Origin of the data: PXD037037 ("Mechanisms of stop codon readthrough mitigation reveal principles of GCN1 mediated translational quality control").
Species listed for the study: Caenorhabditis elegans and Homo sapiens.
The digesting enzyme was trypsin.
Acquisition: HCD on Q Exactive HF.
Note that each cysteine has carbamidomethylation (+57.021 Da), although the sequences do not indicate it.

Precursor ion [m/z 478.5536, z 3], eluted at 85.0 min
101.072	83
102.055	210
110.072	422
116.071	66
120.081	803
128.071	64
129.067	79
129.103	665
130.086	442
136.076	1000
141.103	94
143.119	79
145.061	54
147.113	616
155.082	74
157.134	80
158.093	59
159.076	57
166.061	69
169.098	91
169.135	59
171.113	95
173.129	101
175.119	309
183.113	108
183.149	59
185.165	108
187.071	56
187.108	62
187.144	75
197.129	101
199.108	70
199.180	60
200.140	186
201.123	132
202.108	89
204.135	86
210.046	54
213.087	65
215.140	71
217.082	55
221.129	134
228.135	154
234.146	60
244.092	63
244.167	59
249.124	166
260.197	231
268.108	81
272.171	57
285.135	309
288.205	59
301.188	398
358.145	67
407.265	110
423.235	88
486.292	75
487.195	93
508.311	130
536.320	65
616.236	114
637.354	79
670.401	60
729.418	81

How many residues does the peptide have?
11 residues long.

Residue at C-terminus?
K = lysine.

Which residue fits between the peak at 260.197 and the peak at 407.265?
Difference 147.068, in line with phenylalanine (F) (residue mass 147.068).

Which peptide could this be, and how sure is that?
1. FHSDEYM(+15.99)TFLK, almost certain, 99%

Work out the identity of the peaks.
  136.076 imm Y
  120.081 imm F
  129.103 y1-H2O
  147.113 y1
  130.086 y1-NH3
  110.072 imm H
  285.135 b2
  260.197 y2
  102.055 imm E
  249.124 TF internal
  221.129 TF-CO internal
  508.311 y4
  616.236 b5
  407.265 y3
  487.195 b4
  204.135 y3++